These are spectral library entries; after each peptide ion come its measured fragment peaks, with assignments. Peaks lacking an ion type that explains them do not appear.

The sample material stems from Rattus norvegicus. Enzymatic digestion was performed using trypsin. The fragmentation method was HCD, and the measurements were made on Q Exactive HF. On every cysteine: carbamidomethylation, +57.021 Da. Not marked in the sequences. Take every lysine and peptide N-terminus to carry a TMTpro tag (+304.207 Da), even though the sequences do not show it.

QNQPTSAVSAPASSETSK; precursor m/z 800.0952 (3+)
141.102 120 = internal AP-CO, 159.076 42 = internal SA, 169.097 184 = internal AP
171.113 56 = internal AV, 181.097 55 = internal PT-H2O, 187.108 26 = internal VS
199.108 60 = internal PT, 238.119 54 = internal SAP-H2O, 240.134 54 = internal APA
256.129 105 = internal SAP, 258.145 34 = internal SAV, 305.214 142 = cleaved tag
327.166 44 = internal QPT, 357.176 30 = internal PTSA, 405.277 22 = a1+
428.235 41 = y5++, 433.273 226 = b1+, 451.320 269 = y1+
462.746 145 = y6-H2O++, 471.751 121 = y6++, 472.203 25 = internal PASSE
498.265 45 = y7-H2O++, 507.271 100 = y7++, 530.289 28 = b2-NH3+
538.351 281 = y2+, 546.796 24 = y8-H2O++, 547.316 205 = b2+
555.801 56 = y8++, 639.399 295 = y3+, 647.379 115 = a3+
658.347 36 = b3-NH3+, 675.374 999 = b3+, 768.443 82 = y4+
855.474 104 = y5+, 873.474 77 = b5+, 942.503 112 = y6+
960.506 74 = b6+, 1003.548 29 = a7+, 1013.539 85 = y7+
1031.542 129 = b7+, 1092.580 39 = y8-H2O+, 1110.595 188 = y8+
1130.610 66 = b8+, 1199.630 30 = b9-H2O+, 1217.639 27 = b9+
1268.664 21 = y10+, 1270.663 29 = b10-H2O+, 1288.679 23 = b10+
Confidence: 99%

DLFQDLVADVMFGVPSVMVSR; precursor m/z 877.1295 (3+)
120.081 619 = immonium F, 175.119 161 = y1+, 262.151 67 = y2+
266.150 141 = internal VPS-H2O, 284.161 129 = internal VPS, 286.139 132 = internal VAD
305.215 234 = cleaved tag, 336.137 45 = internal MFG, 391.161 85 = internal FQD
415.201 72 = internal PSVM, 420.241 157 = b1+, 514.267 61 = internal PSVMV
533.325 547 = b2+, 680.394 532 = b3+, 703.844 44 = y13-NH3++
758.390 51 = y7-NH3+, 775.413 496 = y7+, 808.451 176 = b4+
874.479 94 = y8+, 923.479 999 = b5+, 931.503 360 = y9+
1036.565 222 = b6+, 1078.570 226 = y10+, 1209.609 102 = y11+
1321.689 79 = b9+, 1494.744 52 = y14+
Confidence: 99%

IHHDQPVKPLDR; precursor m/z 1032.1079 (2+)
158.093 85 = y1-NH3+, 175.119 636 = y1+, 305.215 728 = cleaved tag
390.152 75 = internal HHD, 390.304 596 = a1+, 418.299 999 = b1+
500.283 344 = y4+, 518.212 59 = internal HHDQ, 527.363 179 = a2+
555.358 579 = b2+, 629.432 93 = internal PVK, 664.421 107 = a3+
692.418 109 = b3+, 754.930 73 = y10++, 782.468 95 = b8++
807.444 389 = b4+, 814.941 47 = y11-NH3++, 823.457 64 = y11++
907.508 85 = a5+, 915.560 65 = y5-NH3+, 932.586 119 = y5+
935.501 131 = b5+, 954.599 219 = internal PVKPLD, 1023.600 44 = precursor-NH3++
1128.704 289 = y7+, 1238.754 95 = y8-H2O+, 1239.741 271 = y8-NH3+
1256.766 441 = y8+, 1354.756 77 = y9-NH3+, 1371.784 148 = y9+
1508.845 92 = y10+, 1645.904 116 = y11+
Confidence: 99%

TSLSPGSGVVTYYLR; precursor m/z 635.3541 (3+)
136.076 999 = immonium Y, 158.093 102 = y1-NH3+, 175.119 436 = y1+
224.103 124 = internal SPG-H2O, 242.114 166 = internal SPG, 271.177 144 = y2-NH3+
288.203 166 = y2+, 299.135 158 = internal PGSG, 305.215 569 = cleaved tag
378.268 51 = a1+, 398.204 92 = internal PGSGV, 406.263 350 = b1+
428.182 67 = internal TYY, 434.240 125 = y3-NH3+, 451.268 122 = y3+
465.300 75 = a2+, 475.284 211 = b2-H2O+, 493.295 583 = b2+
578.384 215 = a3+, 588.368 112 = b3-H2O+, 606.379 489 = b3+
614.331 200 = y4+, 665.417 164 = a4+, 675.401 290 = b4-H2O+
693.411 648 = b4+, 715.378 443 = y5+, 814.447 508 = y6+
913.516 82 = y7+, 970.537 153 = y8+, 991.539 79 = b8+
1057.570 144 = y9+, 1096.578 61 = y10-H2O+, 1114.590 218 = y10+
1211.644 73 = y11+
Confidence: 99%

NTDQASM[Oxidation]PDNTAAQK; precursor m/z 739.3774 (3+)
185.092 100 = internal PD-CO, 213.087 282 = internal PD, 216.098 97 = internal NT
244.093 51 = internal DQ, 305.214 540 = cleaved tag, 327.130 372 = internal PDN
419.257 325 = b1+, 428.177 86 = internal PDNT, 451.320 999 = y1+
502.294 66 = b2-H2O+, 520.305 220 = b2+, 561.368 121 = y2-H2O+
562.352 242 = y2-NH3+, 565.809 44 = y8-H2O++, 579.378 461 = y2+
635.332 925 = b3+, 650.415 523 = y3+, 704.422 44 = y4-NH3+
721.452 321 = y4+, 735.395 127 = a4+, 763.390 394 = b4+
806.432 98 = a5+, 822.499 66 = y5+, 834.427 294 = b5+
893.464 96 = a6+, 903.450 458 = b6-H2O+, 921.459 420 = b6+
1004.494 108 = b7-CH4SO+, 1050.482 109 = b7-H2O+, 1068.494 123 = b7+
1148.621 60 = y8+
Confidence: 99%